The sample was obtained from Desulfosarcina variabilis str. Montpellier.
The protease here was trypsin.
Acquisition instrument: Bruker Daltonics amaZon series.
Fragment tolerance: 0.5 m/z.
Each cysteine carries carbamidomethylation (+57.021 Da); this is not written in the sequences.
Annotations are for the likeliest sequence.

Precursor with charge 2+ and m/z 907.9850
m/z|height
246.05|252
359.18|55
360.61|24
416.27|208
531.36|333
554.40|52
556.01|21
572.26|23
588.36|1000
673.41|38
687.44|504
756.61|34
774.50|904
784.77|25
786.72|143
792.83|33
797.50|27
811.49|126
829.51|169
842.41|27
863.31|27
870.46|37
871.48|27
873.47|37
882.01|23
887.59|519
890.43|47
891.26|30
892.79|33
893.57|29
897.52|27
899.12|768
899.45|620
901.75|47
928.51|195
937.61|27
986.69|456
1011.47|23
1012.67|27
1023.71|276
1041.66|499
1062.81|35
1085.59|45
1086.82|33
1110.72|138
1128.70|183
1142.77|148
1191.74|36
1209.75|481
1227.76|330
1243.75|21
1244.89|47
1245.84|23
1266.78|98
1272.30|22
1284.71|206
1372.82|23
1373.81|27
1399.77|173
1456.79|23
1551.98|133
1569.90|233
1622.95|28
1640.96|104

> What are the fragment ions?
* 246.05 = y2
* 359.18 = y3
* 416.27 = y4
* 531.36 = y5
* 588.36 = y6
* 687.44 = y7
* 774.50 = y8
* 887.59 = y9
* 986.69 = y10
* 1085.59 = y11
* 1142.77 = y12
* 1243.75 = y13
* 1372.82 = y14
* 572.26 = b5
* 673.41 = b6
* 829.51 = b8
* 928.51 = b9
* 1041.66 = b10
* 1128.70 = b11
* 1227.76 = b12
* 1284.71 = b13
* 1399.77 = b14
* 1456.79 = b15
* 1569.90 = b16
* 1640.96 = b17
* 756.61 = y8-H2O
* 870.46 = y9-NH3
* 554.40 = b5-H2O
* 811.49 = b8-H2O
* 1023.71 = b10-H2O
* 1110.72 = b11-H2O
* 1209.75 = b12-H2O
* 1266.78 = b13-H2O
* 1551.98 = b16-H2O
* 1622.95 = b17-H2O
* 899.12 = precursor-H2O²⁺
* 871.48 = y9-NH3 13C

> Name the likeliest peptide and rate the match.
IELSETGVVLSVGDGIAR, 99%

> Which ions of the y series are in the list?
y2, y3, y4, y5, y6, y7, y8, y9, y10, y11, y12, y13 and y14.

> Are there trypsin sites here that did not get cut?
Missed sites: 0.

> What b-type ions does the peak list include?
b5, b6, b8, b9, b10, b11, b12, b13, b14, b15, b16 and b17.

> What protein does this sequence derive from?
ATP synthase subunit alpha (atpA, A0A5K7ZZS8, Desulfosarcina ovata), residues 23 to 40.